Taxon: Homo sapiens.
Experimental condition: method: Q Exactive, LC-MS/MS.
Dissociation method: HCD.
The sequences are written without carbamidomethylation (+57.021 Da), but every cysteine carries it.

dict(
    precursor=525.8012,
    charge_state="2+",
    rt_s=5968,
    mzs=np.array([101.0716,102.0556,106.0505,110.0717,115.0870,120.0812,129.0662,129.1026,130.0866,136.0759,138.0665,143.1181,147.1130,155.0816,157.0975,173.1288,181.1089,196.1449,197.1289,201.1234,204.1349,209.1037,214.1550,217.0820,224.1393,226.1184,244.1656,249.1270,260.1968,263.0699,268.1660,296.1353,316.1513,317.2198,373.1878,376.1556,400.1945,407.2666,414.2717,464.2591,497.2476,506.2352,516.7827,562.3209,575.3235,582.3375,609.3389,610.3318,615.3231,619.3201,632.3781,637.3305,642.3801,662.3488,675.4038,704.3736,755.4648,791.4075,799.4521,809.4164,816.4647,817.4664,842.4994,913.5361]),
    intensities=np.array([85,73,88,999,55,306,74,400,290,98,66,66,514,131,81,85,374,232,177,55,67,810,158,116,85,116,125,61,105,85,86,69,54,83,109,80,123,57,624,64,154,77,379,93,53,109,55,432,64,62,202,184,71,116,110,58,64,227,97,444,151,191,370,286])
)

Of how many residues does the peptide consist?
Residues: 10.

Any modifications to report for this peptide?
No reportable modification.

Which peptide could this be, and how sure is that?
HASIDLPGIK
P(correct): 99%
Alternative assignments: n/a

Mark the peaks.
imm(H)	110.0717
y(1)-H2O	129.1026
y(1)-NH3	130.0866
y(1)	147.1130
int. PG	155.0816
int. SI-CO	173.1288
a(2)	181.1089
int. SI	201.1234
b(2)	209.1037
y(2)	260.1968
int. LPG	268.1660
b(3)	296.1353
int. SID	316.1513
y(3)	317.2198
y(4)	414.2717
b(5)-H2O	506.2352
a(6)	609.3389
b(6)-H2O	619.3201
b(6)	637.3305
y(6)	642.3801
y(7)	755.4648
b(8)	791.4075
y(8)	842.4994
y(9)	913.5361

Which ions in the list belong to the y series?
y1, y2, y3, y4, y6, y7, y8 and y9.